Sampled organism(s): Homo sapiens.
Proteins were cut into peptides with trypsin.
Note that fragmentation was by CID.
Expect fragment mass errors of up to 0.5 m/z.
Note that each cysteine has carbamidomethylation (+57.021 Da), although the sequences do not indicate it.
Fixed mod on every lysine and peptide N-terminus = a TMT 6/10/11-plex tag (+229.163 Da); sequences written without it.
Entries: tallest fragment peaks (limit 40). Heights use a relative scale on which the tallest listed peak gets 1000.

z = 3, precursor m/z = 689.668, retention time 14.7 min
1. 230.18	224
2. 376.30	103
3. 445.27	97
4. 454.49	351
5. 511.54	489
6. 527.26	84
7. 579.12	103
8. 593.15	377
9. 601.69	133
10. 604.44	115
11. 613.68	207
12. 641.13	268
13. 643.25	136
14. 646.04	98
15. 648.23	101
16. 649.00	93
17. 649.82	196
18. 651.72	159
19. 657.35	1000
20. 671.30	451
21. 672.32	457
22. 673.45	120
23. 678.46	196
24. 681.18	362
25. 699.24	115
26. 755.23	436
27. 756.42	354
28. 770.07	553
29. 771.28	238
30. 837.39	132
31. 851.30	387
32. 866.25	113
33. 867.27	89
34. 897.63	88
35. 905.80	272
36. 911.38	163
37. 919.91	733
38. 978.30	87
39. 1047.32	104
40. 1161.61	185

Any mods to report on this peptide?
No modification to report.

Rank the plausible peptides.
TNPEVHNYQPQYHPN
P(correct): 0.99
Other candidates: none

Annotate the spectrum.
y2+	230.18
y6+	755.23
y11++	699.24
b2+	445.27
b4+	671.30
b6++	454.49
b7++	511.54
b8++	593.15
b12++	851.30
b13++	919.91
a4+	643.25
b9-NH3++ or b9-H2O++	648.23

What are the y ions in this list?
y2, y6 and y11.

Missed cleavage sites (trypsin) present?
No site was missed.